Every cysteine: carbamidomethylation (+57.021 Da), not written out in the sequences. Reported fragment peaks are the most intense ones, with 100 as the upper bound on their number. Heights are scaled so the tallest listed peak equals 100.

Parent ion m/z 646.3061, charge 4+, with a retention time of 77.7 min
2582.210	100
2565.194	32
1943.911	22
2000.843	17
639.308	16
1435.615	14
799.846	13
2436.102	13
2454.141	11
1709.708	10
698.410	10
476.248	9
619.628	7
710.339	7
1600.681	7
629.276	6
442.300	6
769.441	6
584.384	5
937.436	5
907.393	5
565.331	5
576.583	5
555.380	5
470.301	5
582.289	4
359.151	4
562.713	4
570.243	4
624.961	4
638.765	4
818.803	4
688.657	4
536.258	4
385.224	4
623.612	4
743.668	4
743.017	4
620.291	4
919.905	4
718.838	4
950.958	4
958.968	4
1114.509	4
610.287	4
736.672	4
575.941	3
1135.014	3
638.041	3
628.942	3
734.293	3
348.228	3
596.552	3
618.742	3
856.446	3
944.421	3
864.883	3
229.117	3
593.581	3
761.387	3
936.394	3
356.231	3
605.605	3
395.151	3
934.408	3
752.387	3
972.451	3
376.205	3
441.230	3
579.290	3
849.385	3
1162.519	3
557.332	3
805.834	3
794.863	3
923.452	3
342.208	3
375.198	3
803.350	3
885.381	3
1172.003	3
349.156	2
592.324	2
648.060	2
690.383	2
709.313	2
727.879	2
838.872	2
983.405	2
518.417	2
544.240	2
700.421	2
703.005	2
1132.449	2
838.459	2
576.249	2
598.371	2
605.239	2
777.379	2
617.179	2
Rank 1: KIDLLDASQYVTIMNEAYTNGGK and a calcium ion in place of two protons (+37.947 Da), position not fixed by the fragments
Conf.: good
Species: Flavobacterium johnsoniae
Measured neutral mass: 2581.195 Da
Assignments:
375.198: y4
385.224: b7++
442.300: a4
470.301: b4
476.248: y5
639.308: y6
698.410: b6
709.313: y13-H2O++
710.339: y7
769.441: b7
799.846: y14++
838.459: b8-H2O
907.393: y16++
934.408: y17-NH3++
972.451: b17++
1162.519: y21-NH3++
1435.615: y13
1709.708: y15-NH3
1943.911: b17
2436.102: b22
2454.141: y22
2582.210: prec

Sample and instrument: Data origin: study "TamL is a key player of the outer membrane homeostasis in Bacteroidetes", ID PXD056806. Taxonomy: Flavobacterium johnsoniae. Experimental condition: medium: CYE medium. Enzyme: trypsin. Mass spectrometer: timsTOF Pro.